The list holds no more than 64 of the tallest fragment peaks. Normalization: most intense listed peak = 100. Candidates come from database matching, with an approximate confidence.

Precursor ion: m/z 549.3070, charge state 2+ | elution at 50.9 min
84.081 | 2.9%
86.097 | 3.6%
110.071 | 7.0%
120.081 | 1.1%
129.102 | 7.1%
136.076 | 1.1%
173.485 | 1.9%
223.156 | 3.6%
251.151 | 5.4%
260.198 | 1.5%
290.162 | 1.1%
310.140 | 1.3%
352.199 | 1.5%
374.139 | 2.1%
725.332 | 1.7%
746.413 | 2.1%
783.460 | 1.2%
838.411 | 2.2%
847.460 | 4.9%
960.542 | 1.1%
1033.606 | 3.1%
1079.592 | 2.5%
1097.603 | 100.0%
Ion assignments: y2 +KL 260.198 | y6 746.413 | y7 +T 847.460 | y8 +L 960.542 | b2 +HL 251.151 | b3 +T 352.199 | b6 +PEM[Oxidation] 725.332 | b7 +I 838.411 | y7-CH4SO 783.460 | a2 223.156 | prec 1097.603 | internal PEM[Oxidation] 374.139 | imm. K-NH3 84.081 | imm. L/I 86.097 | imm. H 110.071
Possible identities:
1. HLTPEM[Oxidation]IKL: high
Mods: oxidation on M6
Chemical formula: C49H84N12O14S
Calculated monoisotopic mass: 1096.5951 Da
Error: +4.0 ppm
Explained intensity: 88%
Bond coverage: 5 of 8
From protein: Cullin-4A (CUL4A, Q13619)
Species: Homo sapiens
Measured neutral mass: 1096.599 Da
Order taken from the database: P4-M6, K8-L9

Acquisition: The sample was taken from Homo sapiens. Recorded for this sample: run type: fraction series; strain: SK-N-MC expressing HLA-A*02:01; material: cells; health: Ewing sarcoma; treatment: untreated; extract: HLA class I peptides (bb7.2 immunoprecipitation); fraction: 5. Data were acquired on peptides that had not been treated with a protease. MS/MS acquired on Orbitrap Fusion.